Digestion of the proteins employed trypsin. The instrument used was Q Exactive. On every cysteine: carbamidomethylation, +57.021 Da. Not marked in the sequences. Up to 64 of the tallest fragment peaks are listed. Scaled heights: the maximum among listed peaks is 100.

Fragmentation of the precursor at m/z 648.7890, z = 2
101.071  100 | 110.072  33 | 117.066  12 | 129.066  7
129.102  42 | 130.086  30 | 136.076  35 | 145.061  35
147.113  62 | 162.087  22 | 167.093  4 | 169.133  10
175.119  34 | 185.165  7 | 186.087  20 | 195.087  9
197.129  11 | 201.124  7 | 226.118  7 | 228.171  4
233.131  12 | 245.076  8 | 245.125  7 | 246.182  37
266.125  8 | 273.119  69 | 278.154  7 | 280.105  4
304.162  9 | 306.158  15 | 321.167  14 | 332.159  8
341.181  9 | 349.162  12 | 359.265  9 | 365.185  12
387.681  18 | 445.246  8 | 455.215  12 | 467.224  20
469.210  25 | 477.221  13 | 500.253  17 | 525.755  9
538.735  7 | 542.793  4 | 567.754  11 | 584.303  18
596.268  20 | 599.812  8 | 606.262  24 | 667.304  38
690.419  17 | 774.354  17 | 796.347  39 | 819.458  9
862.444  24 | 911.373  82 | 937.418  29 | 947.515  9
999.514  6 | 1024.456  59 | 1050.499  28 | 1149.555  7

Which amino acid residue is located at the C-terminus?
R (arginine).

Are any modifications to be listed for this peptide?
No modification to report.

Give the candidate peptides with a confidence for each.
SGQLDEAEYER [99%]

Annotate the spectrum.
ion	m/z
y1+	175.119
y2+	304.162
y3+	467.224
y4+	596.268
y5+	667.304
y6+	796.347
y7+	911.373
y8+	1024.456
b2+	145.061
b3+	273.119
y9-H2O++	567.754
a2+	117.066
a3+	245.125
imm. Q	101.071
imm. Y	136.076